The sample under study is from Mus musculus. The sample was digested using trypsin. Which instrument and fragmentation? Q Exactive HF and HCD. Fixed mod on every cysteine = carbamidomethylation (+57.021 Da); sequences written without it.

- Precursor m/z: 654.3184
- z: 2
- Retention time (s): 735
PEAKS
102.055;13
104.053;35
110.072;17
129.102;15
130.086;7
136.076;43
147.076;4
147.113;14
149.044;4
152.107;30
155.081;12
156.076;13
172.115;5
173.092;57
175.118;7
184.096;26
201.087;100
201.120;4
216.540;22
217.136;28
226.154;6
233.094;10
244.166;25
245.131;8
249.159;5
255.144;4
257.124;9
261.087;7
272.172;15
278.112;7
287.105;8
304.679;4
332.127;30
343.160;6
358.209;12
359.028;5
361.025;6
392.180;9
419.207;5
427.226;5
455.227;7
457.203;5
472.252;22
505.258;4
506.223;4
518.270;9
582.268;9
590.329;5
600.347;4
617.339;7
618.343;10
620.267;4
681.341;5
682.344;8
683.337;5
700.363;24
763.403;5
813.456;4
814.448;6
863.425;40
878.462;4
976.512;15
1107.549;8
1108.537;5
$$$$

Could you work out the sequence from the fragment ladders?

With a charge of 2+, the precursor at m/z 654.3184 amounts to 1306.622 Da as a neutral molecule.

Reading the y ions from the C-terminus, with water plus a proton (19.018) as the start:
y1 147.113: +128.095 = K
y2 244.166: +97.053 = P
y3 358.209: +114.043 = N
y4 472.252: +114.043 = N
y ion 700.363: +228.111 = tentatively D + L/I, or E + V, or M + P, order unknown
y ion 863.425: +163.062 = Y
y ion 976.512: +113.087 = L/I
y ion 1107.549: +131.037 = M
Beyond the last y ion, up to the whole peptide (MH+): 200.08 = tentatively A + E, order unknown

Reading the b ions from the N-terminus, with a proton (1.007) as the start:
b2 201.087: +200.080 = tentatively A + E, order unknown
b3 332.127: +131.040 = M

So far the sequence reads <200.080>MLY<228.111>NNPK, with masses in place of the unread parts. Each L may be isoleucine.

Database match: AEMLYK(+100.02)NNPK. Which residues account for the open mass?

200.080 Da is AE, whose residues add up to 200.080.
228.111 Da is K(+100.02), whose residues add up to 228.111.
Its calculated mass is 1306.623 Da, and the precursor gives 1306.622.

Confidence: confident, 99%
Ions assigned: 102.055: imm E, 104.053: imm M, 129.102: y1-H2O, 130.086: y1-NH3, 136.076: imm Y, 147.113: y1, 173.092: a2, 201.087: b2, 217.136: ML-CO internal, 226.154: y2-H2O, 244.166: y2, 245.131: ML internal, 332.127: b3, 343.160: K(+100.02)N internal, 358.209: y3, 392.180: YK(+100.02) internal, 455.227: y4-NH3, 457.203: K(+100.02)NN internal, 472.252: y4, 506.223: YK(+100.02)N internal, 620.267: YK(+100.02)NN internal, 683.337: y5-NH3, 700.363: y5, 863.425: y6, 976.512: y7, 1107.549: y8